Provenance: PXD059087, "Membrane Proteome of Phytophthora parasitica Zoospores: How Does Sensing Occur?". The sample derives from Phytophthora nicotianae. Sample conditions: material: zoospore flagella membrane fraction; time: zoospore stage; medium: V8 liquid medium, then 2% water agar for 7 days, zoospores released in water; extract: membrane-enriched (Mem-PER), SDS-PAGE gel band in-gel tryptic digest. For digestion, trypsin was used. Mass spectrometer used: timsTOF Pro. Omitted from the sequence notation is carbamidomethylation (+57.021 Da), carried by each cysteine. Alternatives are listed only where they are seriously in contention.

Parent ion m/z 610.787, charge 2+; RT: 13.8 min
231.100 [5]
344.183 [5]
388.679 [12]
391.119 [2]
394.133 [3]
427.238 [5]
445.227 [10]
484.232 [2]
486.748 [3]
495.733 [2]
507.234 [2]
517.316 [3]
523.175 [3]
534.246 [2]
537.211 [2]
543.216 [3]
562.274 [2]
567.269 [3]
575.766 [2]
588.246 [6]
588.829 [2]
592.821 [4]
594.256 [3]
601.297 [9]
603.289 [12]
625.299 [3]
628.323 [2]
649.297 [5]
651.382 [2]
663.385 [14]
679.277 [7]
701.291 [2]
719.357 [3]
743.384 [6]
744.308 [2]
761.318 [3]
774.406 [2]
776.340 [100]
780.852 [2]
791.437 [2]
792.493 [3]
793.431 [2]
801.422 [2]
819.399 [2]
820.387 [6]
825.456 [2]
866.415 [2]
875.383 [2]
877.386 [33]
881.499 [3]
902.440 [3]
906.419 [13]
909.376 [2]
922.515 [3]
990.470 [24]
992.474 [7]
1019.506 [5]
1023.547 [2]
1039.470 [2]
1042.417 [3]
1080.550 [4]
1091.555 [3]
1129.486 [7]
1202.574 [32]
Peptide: TELTPNMGSDR
How sure: 90%
Bond coverage: 4 of 10; Order not fixed by the main ion series: T1-E2, N6-R11
Peak labels: 679.277 -> y6, 776.340 -> y7, 388.679 -> y7 2+, 877.386 -> y8, 990.470 -> y9, 495.733 -> y9 2+, 231.100 -> b2, 344.183 -> b3, 445.227 -> b4